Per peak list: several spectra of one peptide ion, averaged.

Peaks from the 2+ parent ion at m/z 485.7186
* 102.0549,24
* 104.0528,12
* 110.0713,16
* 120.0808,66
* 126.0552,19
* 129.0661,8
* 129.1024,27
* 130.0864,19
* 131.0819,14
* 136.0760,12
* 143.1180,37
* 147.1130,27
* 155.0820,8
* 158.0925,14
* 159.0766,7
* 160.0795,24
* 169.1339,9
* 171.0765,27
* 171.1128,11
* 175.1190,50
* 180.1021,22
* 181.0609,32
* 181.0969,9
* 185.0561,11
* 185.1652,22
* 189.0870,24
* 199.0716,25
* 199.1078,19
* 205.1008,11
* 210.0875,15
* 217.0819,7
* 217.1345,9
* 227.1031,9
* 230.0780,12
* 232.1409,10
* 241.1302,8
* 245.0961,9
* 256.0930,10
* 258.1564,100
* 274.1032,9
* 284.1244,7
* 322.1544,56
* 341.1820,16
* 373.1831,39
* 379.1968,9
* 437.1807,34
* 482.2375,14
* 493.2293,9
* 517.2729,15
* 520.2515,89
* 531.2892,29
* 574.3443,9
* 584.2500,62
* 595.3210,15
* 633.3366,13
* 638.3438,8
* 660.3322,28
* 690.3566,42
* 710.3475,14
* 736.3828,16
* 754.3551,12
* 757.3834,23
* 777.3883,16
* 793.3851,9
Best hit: ESGLFDM(+15.99)R (99%)
Mods: oxidation on M7
Elemental formula: C40H63N11O15S
Theoretical neutral mass: 969.4226 Da
Protein's organism: Escherichia coli
Fragment annotation: y1 at 175.1190, y2 at 322.1544, y3 at 437.1807, y4 at 584.2500, y6 at 754.3551, b2 at 217.0819, b3 at 274.1032, y1-NH3 at 158.0925, y2-CH4SO at 258.1564, y3-CH4SO at 373.1831, y4-CH4SO at 520.2515, y5-CH4SO at 633.3366, y6-CH4SO at 690.3566, y7-CH4SO at 777.3883, b2-H2O at 199.0716, b3-H2O at 256.0930, a1 at 102.0549, a2 at 189.0870, M immonium at 104.0528, F immonium at 120.0808

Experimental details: The sample was prepared from Escherichia coli. Fragmentation was carried out by HCD.